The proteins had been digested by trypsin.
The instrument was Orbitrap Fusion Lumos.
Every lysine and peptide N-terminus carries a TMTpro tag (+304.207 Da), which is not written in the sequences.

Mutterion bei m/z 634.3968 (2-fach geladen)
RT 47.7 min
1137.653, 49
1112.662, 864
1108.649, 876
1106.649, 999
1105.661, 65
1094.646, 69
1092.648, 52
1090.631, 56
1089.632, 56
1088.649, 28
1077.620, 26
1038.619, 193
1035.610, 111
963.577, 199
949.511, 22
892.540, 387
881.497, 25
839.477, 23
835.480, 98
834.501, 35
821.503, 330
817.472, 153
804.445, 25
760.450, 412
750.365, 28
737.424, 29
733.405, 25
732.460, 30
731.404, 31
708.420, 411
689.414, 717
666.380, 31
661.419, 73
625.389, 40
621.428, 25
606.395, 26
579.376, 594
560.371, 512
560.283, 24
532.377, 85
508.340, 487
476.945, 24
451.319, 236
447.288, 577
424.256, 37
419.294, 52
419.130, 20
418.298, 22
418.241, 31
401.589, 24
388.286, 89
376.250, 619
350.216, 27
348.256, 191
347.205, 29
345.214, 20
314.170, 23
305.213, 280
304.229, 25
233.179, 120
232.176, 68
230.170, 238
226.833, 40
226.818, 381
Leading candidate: AALEAGK
P(correct): 0.99
Other possibilities: none found
Modifications: only the fixed ones; Theoretical neutral mass: 1266.7793 Da; Mass error: -0.2 ppm; Matched intensity: 54%; Bond coverage: 6 of 6; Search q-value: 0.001; Measured neutral mass: 1266.779 Da; Stretches of unproven order: none
Labelled peaks: {"b(4)": 689.414, "b(1)": 376.250, "y(3)": 579.376, "b(2)": 447.288, "b(3)": 560.371, "y(2)": 508.340, "b(5)": 760.450, "y(4)": 708.420, "y(6)": 892.540, "y(5)": 821.503, "intact tag": 305.213, "y(1)": 451.319, "a(1)": 348.256, "b(6)": 817.472, "a(3)": 532.377, "a(4)": 661.419, "a(2)": 419.294, "precursor-18(2+)": 625.389, "a(5)": 732.460, "internal-ALE": 314.170}